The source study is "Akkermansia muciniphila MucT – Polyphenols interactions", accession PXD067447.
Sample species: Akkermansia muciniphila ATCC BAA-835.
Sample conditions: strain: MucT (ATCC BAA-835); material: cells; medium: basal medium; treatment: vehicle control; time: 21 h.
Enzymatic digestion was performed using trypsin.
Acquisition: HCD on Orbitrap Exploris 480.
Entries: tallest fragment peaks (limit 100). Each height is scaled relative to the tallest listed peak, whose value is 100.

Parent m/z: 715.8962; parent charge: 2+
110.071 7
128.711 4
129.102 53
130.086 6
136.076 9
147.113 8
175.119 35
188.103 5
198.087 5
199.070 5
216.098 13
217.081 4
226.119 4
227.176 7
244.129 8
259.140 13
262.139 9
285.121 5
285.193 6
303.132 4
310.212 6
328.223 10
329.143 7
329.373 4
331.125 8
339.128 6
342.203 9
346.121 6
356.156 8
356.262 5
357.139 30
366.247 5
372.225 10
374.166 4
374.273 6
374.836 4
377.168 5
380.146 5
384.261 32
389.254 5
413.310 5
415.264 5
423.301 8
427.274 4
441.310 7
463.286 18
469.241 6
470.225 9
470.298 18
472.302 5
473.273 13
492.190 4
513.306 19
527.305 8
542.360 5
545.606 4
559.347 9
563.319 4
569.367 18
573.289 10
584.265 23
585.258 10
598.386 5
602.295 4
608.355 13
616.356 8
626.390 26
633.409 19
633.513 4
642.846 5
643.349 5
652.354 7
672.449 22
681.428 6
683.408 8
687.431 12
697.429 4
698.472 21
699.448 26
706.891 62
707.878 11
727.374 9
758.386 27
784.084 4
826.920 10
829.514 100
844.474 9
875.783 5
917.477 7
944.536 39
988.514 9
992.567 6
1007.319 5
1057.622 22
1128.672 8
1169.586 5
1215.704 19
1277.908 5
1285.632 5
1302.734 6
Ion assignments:
| m/z | ion |
|---|---|
| 829.514 | y8 |
| 706.891 | precursor-H2O++ |
| 129.102 | y1-H2O |
| 944.536 | y9 |
| 357.139 | b4-NH3 |
| 584.265 | b6-H2O |
| 1057.622 | y10 |
| 1215.704 | y12 |
| 463.286 | y4 |
| 608.355 | y12++ |
| 216.098 | b2 |
| 585.258 | b6-NH3 |
| 470.225 | b5-NH3 |
| 559.347 | y5-NH3 |
| 356.156 | b4-H2O |
| 147.113 | y1 |
| 616.356 | y6-NH3 |
| 1128.672 | y11 |
| 130.086 | y1-NH3 |
| 1302.734 | y13 |
| 469.241 | b5-H2O |
| 643.349 | y13-NH3++ |
| 188.103 | a2 |
| 198.087 | b2-H2O |
| 642.846 | b13++ |
| 415.264 | y8++ |
| 199.070 | b2-NH3 |
| 285.121 | b3-H2O |
| 303.132 | b3 |
| 374.166 | b4 |
Peptide candidates: {"QSSALDPVGITSKK": "99%"}
Calculated mass: 1429.7777 Da
Error: +0.1 ppm
Share of listed intensity explained: 44%
Backbone bonds with an ion: 8 of 13
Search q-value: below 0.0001
Species: Akkermansia muciniphila
Precursor neutral mass: 1429.778 Da
Order not fixed by the main ion series: P7-I10, T11-K13